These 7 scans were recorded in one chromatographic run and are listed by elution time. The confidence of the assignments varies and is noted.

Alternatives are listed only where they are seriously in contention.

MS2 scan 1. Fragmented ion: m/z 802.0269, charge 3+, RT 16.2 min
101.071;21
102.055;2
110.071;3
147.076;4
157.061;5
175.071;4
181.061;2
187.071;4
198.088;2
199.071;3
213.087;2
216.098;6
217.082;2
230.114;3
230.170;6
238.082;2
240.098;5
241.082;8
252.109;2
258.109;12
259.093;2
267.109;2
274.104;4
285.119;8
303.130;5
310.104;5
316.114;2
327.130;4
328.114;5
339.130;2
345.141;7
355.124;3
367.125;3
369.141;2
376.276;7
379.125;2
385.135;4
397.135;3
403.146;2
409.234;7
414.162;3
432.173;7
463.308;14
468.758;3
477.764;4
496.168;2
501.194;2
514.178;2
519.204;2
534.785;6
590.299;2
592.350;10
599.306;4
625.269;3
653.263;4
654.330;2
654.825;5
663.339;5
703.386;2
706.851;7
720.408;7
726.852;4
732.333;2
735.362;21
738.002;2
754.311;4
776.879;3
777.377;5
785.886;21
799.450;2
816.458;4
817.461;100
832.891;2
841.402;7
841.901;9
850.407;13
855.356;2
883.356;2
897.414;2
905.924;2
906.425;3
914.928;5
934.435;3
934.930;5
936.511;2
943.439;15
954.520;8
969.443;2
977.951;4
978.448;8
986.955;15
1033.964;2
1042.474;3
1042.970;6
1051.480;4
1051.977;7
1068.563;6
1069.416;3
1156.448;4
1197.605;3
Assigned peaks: 376.28 (y1 +K[+229.1629]), 463.31 (y2 +S), 592.35 (y3 +E), 720.41 (y4 +Q), 817.46 (y5 +P), 409.23 (y5^2+), 954.52 (y6 +H), 477.76 (y6^2+), 1068.56 (y7 +N), 534.79 (y7^2+), 1197.61 (y8 +E), 599.31 (y8^2+), 663.34 (y9^2+ +Q), 706.85 (y10^2+ +S), 735.36 (y11^2+ +G), 785.89 (y12^2+ +T), 850.41 (y13^2+ +E), 914.93 (y14^2+ +E), 943.44 (y15^2+ +G), 986.96 (y16^2+ +S), 1051.48 (y17^2+ +E), 175.07 (b2 +SS), 303.13 (b3 +Q), 432.17 (b4 +E), 519.20 (b5 +S), 703.39 (y4-17), 799.45 (y5-18), 936.51 (y6-18), 468.76 (y6-18^2+), 590.30 (y8-18^2+), 654.33 (y9-18^2+), 654.83 (y9-17^2+), 726.85 (y11-17^2+), 776.88 (y12-18^2+), 777.38 (y12-17^2+), 841.40 (y13-18^2+), 841.90 (y13-17^2+), 905.92 (y14-18^2+), 934.44 (y15-18^2+), 934.93 (y15-17^2+), 977.95 (y16-18^2+), 978.45 (y16-17^2+), 1042.47 (y17-18^2+), 1042.97 (y17-17^2+), 157.06 (b2-18), 285.12 (b3-18), 414.16 (b4-18), 501.19 (b5-18), 147.08 (a2), 187.07 (int(GE)), 198.09 (int(SQ-18)), 199.07 (int(ES-18)), 216.10 (int(SQ)), 217.08 (int(ES)), 230.11 (int(QE-28)), 240.10 (int(QE-18)), 241.08 (int(EE-18)), 252.11 (int(NH)), 258.11 (int(QE)), 259.09 (int(EE)), 274.10 (int(ESG)), 316.11 (int(GEE)), 327.13 (int(SQE-18)), 345.14 (int(SQE)), 403.15 (int(ESGE)), 101.07 (Q immonium), 102.06 (E immonium), 110.07 (H immonium), 230.17 (whole tag), 906.43 (y14-18^2+ isotope), 1051.98 (y17^2+ isotope)
Putative peptide: SSQESGEETGSQENHPQESK[+229.1629], 0.99

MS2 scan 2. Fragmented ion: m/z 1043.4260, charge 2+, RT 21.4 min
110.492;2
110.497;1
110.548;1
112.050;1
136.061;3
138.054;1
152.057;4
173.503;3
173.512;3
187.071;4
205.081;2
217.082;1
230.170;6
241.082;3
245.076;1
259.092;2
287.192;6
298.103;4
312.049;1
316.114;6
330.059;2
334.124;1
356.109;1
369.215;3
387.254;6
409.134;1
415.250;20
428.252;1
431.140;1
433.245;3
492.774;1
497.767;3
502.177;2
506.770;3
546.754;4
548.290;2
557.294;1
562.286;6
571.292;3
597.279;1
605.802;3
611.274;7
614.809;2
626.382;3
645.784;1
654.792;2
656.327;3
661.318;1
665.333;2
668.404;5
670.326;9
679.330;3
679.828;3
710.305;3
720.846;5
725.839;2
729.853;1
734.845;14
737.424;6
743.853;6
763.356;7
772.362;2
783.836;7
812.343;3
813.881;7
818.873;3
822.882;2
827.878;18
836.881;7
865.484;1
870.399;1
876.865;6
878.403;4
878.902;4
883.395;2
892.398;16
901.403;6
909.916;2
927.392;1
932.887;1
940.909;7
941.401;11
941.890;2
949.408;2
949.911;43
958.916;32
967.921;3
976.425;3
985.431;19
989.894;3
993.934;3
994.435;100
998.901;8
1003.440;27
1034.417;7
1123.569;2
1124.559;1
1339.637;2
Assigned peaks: 205.08 (y2 +DA), 334.12 (y3 +E), 287.19 (b1 +[+229.1629]-G), 415.25 (b2 +Q), 668.40 (b4 +PR), 611.27 (b8^2+), 654.79 (b9^2+ +S), 783.84 (b11^2+ +EE), 812.34 (b12^2+ +G), 876.87 (b13^2+ +E), 998.90 (b15^2+ +ED), 187.07 (y2-18), 316.11 (y3-18), 502.18 (y5-18), 737.42 (b5-98), 865.48 (b6-98), 1123.57 (b8-98), 562.29 (b8-98^2+), 605.80 (b9-98^2+), 645.78 (b9-18^2+), 1339.64 (b10-98), 670.33 (b10-98^2+), 710.31 (b10-18^2+), 734.85 (b11-98^2+), 763.36 (b12-98^2+), 827.88 (b13-98^2+), 892.40 (b14-98^2+), 949.91 (b15-98^2+), 989.89 (b15-18^2+), 387.25 (a2), 994.44 (precursor-98^2+), 1034.42 (precursor-18^2+), 217.08 (int(ES)), 241.08 (int(EE-18)), 245.08 (int(ED)), 259.09 (int(EE)), 431.14 (int(GEED)), 230.17 (whole tag)
Putative peptide: [+229.1629]-GQPRS[+79.9663]QEESEEGEEDA, 0.99

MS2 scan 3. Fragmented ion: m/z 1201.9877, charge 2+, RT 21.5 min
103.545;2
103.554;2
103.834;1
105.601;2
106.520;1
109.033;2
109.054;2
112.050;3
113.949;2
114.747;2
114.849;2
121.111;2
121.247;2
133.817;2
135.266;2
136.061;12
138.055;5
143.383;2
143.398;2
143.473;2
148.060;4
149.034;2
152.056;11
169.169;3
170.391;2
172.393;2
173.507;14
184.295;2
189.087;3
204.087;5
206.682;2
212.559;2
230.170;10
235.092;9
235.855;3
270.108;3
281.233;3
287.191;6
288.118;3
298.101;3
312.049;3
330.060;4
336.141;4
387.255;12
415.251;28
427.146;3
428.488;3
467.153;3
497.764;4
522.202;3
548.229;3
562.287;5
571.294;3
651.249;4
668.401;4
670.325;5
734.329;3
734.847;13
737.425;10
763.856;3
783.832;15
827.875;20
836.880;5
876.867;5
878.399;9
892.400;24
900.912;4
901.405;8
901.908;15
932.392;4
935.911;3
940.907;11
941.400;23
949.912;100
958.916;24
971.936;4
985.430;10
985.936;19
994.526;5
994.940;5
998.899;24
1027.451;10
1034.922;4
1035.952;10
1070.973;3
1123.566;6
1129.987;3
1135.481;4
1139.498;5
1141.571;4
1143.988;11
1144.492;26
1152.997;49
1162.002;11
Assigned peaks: 148.06 (y1 +E), 235.09 (y2 +S), 336.14 (y3 +T), 522.20 (y5 +DA), 651.25 (y6 +E), 287.19 (b1 +[+229.1629]-G), 415.25 (b2 +Q), 668.40 (b4 +PR), 783.83 (b11^2+), 876.87 (b13^2+ +GE), 941.40 (b14^2+ +E), 998.90 (b15^2+ +D), 737.43 (b5-98), 994.53 (b7-98), 1123.57 (b8-98), 670.33 (b10-98^2+), 734.85 (b11-98^2+), 827.88 (b13-98^2+), 892.40 (b14-98^2+), 932.39 (b14-18^2+), 949.91 (b15-98^2+), 985.43 (b16-98^2+), 1035.95 (b17-98^2+), 387.26 (a2), 1153.00 (precursor-98^2+), 189.09 (int(TS)), 270.11 (int(DAT-18)), 288.12 (int(DAT)), 230.17 (whole tag), 985.94 (b16-98^2+ isotope)
Putative peptide: [+229.1629]-GQPRS[+79.9663]QEESEEGEEDATSE, 0.98

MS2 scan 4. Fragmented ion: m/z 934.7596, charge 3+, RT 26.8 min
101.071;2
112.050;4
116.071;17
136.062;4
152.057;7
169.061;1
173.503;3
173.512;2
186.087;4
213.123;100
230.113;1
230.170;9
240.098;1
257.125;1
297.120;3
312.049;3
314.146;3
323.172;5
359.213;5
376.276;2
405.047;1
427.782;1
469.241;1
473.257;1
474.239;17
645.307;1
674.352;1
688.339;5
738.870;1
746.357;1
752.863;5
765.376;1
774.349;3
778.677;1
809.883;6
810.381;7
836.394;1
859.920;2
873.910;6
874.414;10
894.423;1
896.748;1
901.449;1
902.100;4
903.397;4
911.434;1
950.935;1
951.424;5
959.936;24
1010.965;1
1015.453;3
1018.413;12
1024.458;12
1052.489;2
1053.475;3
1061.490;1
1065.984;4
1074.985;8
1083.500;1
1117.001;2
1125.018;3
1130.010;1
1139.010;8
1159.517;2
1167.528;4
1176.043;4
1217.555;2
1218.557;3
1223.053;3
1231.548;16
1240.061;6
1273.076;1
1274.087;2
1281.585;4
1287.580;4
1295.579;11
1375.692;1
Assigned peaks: 116.07 (y1 +P), 213.12 (y2 +P), 469.24 (y4 +QQ), 359.21 (b1 +[+229.1629]-E), 474.24 (b2 +D), 645.31 (b4 +GN), 774.35 (b5 +E), 903.40 (b6 +E), 1018.41 (b7 +D), 688.34 (b8^2+ +K[+229.1629]), 752.86 (b9^2+ +E), 809.88 (b10^2+ +N), 873.91 (b11^2+ +Q), 959.94 (b13^2+ +GD), 1024.46 (b14^2+ +E), 1074.99 (b15^2+ +T), 1139.01 (b16^2+ +Q), 1167.53 (b17^2+ +G), 1231.55 (b18^2+ +Q), 1295.58 (b19^2+ +Q), 323.17 (y3-18), 950.94 (b13-18^2+), 951.42 (b13-17^2+), 1015.45 (b14-18^2+), 1065.98 (b15-18^2+), 1130.01 (b16-18^2+), 746.36 (a5), 186.09 (int(QG)), 230.11 (int(TQ)), 257.13 (int(QQ)), 314.15 (int(QGQ)), 101.07 (Q immonium), 230.17 (whole tag), 810.38 (b10^2+ isotope), 874.41 (b11^2+ isotope)
Putative peptide: [+229.1629]-EDGNEEDK[+229.1629]ENQGDETQGQQPP, 0.99

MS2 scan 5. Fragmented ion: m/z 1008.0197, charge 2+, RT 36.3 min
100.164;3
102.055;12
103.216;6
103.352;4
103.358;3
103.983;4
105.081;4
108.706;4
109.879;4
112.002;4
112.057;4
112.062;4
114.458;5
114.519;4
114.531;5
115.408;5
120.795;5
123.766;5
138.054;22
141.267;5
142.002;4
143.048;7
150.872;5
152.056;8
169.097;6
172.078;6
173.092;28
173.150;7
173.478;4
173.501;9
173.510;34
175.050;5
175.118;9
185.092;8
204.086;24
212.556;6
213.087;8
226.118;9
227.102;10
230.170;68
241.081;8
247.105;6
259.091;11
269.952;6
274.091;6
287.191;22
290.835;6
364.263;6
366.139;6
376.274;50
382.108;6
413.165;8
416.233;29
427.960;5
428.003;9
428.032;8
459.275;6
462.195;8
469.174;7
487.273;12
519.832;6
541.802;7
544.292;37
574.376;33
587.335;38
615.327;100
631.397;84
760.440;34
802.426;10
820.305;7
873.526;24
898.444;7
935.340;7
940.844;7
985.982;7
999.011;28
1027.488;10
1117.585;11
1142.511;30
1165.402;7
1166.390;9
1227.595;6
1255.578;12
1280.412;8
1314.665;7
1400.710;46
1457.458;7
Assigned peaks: 376.27 (y1 +K[+229.1629]), 574.38 (y3 +PT), 631.40 (y4 +G), 760.44 (y5 +Q[+0.9840]), 873.53 (y6 +I), 1117.59 (y8 +ED), 1400.71 (y11 +PGE), 287.19 (b1 +[+229.1629]-G), 416.23 (b2 +E), 487.27 (b3 +A), 544.29 (b4 +G), 615.33 (b5 +A), 898.44 (b8 +PGE), 1027.49 (b9 +E), 1142.51 (b10 +D), 459.28 (a3), 587.34 (a5), 999.01 (precursor-18^2+), 169.10 (int(AP)), 226.12 (int(GAP)), 241.08 (int(EE-18)), 259.09 (int(EE)), 413.17 (int(PGEE)), 102.06 (E immonium), 230.17 (whole tag)
Putative peptide: [+229.1629]-GEAGAPGEEDIQ[+0.9840]GPTK[+229.1629], 0.99

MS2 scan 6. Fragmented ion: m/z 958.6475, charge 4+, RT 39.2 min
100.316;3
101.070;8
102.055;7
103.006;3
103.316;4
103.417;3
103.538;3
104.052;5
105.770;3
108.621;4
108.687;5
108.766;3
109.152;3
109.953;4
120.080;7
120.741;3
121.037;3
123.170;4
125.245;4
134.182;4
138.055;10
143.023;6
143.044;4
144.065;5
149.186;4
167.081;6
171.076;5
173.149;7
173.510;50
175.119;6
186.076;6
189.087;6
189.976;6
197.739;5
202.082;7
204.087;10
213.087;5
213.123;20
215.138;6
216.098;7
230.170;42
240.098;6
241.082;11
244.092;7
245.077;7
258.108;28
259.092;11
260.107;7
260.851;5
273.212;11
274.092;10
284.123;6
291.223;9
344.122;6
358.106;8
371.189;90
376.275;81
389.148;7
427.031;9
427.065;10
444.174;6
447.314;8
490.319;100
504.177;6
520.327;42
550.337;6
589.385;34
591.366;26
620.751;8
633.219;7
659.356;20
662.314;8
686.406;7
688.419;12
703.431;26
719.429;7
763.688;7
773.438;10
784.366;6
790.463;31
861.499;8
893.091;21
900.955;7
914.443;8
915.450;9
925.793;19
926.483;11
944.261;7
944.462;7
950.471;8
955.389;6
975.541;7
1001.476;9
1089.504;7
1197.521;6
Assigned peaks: 376.28 (y1 +K[+229.1629]), 490.32 (y2 +N), 589.39 (y3 +V), 703.43 (y4 +N), 790.46 (y5 +S), 861.50 (y6 +A), 975.54 (y7 +N), 260.11 (b2 +MQ), 389.15 (b3 +E), 504.18 (b4 +D), 633.22 (b5 +E), 686.41 (y4-17), 773.44 (y5-17), 444.17 (int(EENA)), 101.07 (Q immonium), 102.06 (E immonium), 104.05 (M immonium), 120.08 (F immonium), 230.17 (whole tag)
Putative peptide: MQEDEFDQGNQEQEDNSNAEMEEENASNVNK[+229.1629], 0.90

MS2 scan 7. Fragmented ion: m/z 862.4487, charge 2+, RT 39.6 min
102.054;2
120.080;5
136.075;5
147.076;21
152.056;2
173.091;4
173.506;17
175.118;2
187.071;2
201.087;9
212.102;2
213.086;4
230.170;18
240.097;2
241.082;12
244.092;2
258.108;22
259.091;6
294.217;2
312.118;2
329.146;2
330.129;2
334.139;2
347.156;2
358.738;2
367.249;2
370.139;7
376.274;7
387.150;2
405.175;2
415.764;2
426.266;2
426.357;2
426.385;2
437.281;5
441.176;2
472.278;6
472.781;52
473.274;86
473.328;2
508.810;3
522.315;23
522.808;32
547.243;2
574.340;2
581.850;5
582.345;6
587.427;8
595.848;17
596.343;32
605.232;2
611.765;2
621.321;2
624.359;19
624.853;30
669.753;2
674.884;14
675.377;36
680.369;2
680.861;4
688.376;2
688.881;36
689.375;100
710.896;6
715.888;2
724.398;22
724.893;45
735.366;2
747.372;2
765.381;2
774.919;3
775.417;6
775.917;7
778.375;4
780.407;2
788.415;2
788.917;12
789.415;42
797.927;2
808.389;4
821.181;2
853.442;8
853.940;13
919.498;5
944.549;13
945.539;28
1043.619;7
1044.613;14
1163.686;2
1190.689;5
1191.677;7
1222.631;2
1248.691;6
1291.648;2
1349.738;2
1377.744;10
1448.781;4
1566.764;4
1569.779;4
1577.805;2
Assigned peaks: 147.08 (y1 +Q), 347.16 (y3 +AE), 587.43 (b1 +[+229.1629]-K[+229.1629]), 945.54 (b4 +Q[+0.9840]ND), 1044.61 (b5 +V), 522.81 (b5^2+), 1191.68 (b6 +F), 596.34 (b6^2+), 1248.69 (b7 +G), 624.85 (b7^2+), 1377.74 (b8 +E), 689.38 (b8^2+), 1448.78 (b9 +A), 724.89 (b9^2+), 789.42 (b10^2+ +E), 258.11 (y2-18), 259.09 (y2-17), 329.15 (y3-18), 330.13 (y3-17), 680.37 (b8-18^2+), 680.86 (b8-17^2+), 715.89 (b9-18^2+), 780.41 (b10-18^2+), 1163.69 (a6), 1349.74 (a8), 853.44 (precursor-18^2+), 853.94 (precursor-17^2+), 173.09 (int(EA-28)), 187.07 (int(GE)), 201.09 (int(EA)), 244.09 (int(Q[+0.9840]N)), 334.14 (int(FGE)), 387.15 (int(GEAE)), 405.18 (int(FGEA)), 102.05 (E immonium), 120.08 (F immonium), 230.17 (whole tag)
Putative peptide: [+229.1629]-K[+229.1629]Q[+0.9840]NDVFGEAEQ, 0.75; else [+229.1629]-K[+229.1629]QN[+0.9840]DVFGEAEQ, 0.20
These differ only in where the modification sits.

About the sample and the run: The sample was obtained from Homo sapiens. SDS lysis of frozen tumour tissue, pooling per subgroup, trypsin digestion, TMT 4-plex labelling, basic pH RP fractionation into 12 fractions, TiO2 phosphopeptide enrichment; nanoLC-MS/MS on Orbitrap Fusion/Velos, HCD, data-dependent. Conditions of this sample: material: pituitary tumour tissue; clinical group: non-functioning pituitary tumour; extract: TiO2 phosphopeptide enrichment; tmt channels: non-invasive/non-recurrent (126), invasive (127, 129), recurrent (130); fraction: bRPLC fraction 7. Digested with trypsin. Fragmentation type: HCD.